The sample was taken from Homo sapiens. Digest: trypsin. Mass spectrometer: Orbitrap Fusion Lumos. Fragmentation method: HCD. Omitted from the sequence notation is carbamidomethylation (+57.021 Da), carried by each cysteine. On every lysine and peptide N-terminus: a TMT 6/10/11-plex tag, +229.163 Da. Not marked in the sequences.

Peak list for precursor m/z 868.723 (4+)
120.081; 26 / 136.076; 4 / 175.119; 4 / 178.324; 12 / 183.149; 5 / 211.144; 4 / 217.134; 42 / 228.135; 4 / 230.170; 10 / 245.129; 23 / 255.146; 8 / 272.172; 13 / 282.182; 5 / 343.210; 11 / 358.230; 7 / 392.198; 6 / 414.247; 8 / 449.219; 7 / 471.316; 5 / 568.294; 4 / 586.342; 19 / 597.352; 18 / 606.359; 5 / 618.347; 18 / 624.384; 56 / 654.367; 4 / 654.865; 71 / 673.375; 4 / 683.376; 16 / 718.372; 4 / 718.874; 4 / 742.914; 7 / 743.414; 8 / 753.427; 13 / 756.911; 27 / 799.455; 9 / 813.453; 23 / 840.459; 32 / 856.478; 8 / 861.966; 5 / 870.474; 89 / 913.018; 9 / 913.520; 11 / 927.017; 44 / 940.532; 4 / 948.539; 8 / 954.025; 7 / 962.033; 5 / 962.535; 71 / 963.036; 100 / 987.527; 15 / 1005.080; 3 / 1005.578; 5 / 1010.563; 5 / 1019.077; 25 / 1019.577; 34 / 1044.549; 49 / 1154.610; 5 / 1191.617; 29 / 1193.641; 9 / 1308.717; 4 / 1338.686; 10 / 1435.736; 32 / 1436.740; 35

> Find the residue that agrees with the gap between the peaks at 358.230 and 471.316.
Gap of 113.086 observed, consistent with residue mass 113.084 for leucine or isoleucine (L/I).

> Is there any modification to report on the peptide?
Affirmative: deamidation on N7.

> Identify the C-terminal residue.
Arginine, written R.

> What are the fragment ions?
| m/z | ion |
|---|---|
| 120.081 | Imm-F |
| 136.076 | Imm-Y |
| 175.119 | y1 |
| 183.149 | internal-LP-CO |
| 211.144 | internal-LP |
| 217.134 | internal-PF-CO |
| 228.135 | internal-LN |
| 230.170 | tag ion |
| 245.129 | internal-PF |
| 255.146 | y2-NH3 |
| 272.172 | y2 |
| 282.182 | internal-ALP |
| 343.210 | y3 |
| 358.230 | b1 |
| 392.198 | internal-PFF |
| 414.247 | y4 |
| 449.219 | internal-PFFG |
| 471.316 | b2 |
| 586.342 | b3 |
| 597.352 | b6(2+) |
| 624.384 | y6 |
| 654.865 | b7(2+) |
| 673.375 | b4 |
| 683.376 | b8(2+) |
| 718.372 | y13(2+) |
| 718.874 | y13(2+) 13C |
| 753.427 | y7 |
| 756.911 | b9(2+) |
| 813.453 | b10(2+) |
| 840.459 | y8 |
| 861.966 | b11-NH3(2+) |
| 870.474 | b11(2+) |
| 927.017 | b12(2+) |
| 954.025 | b13-NH3(2+) |
| 962.535 | b13(2+) |
| 963.036 | b13(2+) 13C |
| 987.527 | y9 |
| 1010.563 | b14-NH3(2+) |
| 1019.077 | b14(2+) |
| 1019.577 | b14(2+) 13C |
| 1044.549 | y10 |
| 1191.617 | y11 |
| 1308.717 | b7 |
| 1338.686 | y12 |
| 1435.736 | y13 |
| 1436.740 | y13 13C |

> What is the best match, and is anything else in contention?
QLDSYKN[Deamidated]GFLNLALPFFGFSEPLAAPR, 98%